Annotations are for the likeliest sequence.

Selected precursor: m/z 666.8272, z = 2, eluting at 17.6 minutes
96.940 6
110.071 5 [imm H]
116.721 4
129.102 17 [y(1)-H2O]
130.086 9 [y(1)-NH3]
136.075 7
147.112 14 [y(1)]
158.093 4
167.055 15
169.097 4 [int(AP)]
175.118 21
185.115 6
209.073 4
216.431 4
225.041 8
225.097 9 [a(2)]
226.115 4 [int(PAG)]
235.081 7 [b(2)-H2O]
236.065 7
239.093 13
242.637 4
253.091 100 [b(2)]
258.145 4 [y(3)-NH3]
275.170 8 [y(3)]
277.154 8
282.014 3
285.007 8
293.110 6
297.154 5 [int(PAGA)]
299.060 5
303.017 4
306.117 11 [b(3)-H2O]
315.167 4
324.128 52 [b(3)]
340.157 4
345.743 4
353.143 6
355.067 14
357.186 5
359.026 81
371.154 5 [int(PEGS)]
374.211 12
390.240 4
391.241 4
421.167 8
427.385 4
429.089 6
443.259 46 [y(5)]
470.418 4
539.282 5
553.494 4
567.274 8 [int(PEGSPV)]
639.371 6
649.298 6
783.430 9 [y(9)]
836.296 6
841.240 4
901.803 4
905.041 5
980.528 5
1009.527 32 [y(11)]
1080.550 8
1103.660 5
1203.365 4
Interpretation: DHAPEGSPVPAGAK 99%
Molecular formula: C57H89N17O20; Mass error: -5.3 ppm; Cleavages seen: 6 of 13; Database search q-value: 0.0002; From protein: Uncharacterized protein (NITMOv2_0732, A0A0K2G884); Position in protein: 554-567; Protein's organism: Nitrospira moscoviensis; Measured neutral mass: 1331.640 Da; Order not fixed by the main ion series: D1-H2, P4-E5, G6-V9, P10-A11, G12-A13

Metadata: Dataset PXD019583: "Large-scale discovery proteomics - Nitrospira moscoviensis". The analysed material came from Nitrospira moscoviensis. Sample conditions: run type: fraction series; strain: M-1; genome: NZ_CP011801.1; material: cells; medium: NOB mineral salts medium with nitrite; setting: membrane bioreactor, steady state; extract: soluble protein fraction, high pH reversed-phase fractionated; fraction: high pH fraction 2. Protease used: trypsin. The spectra were recorded on Q Exactive.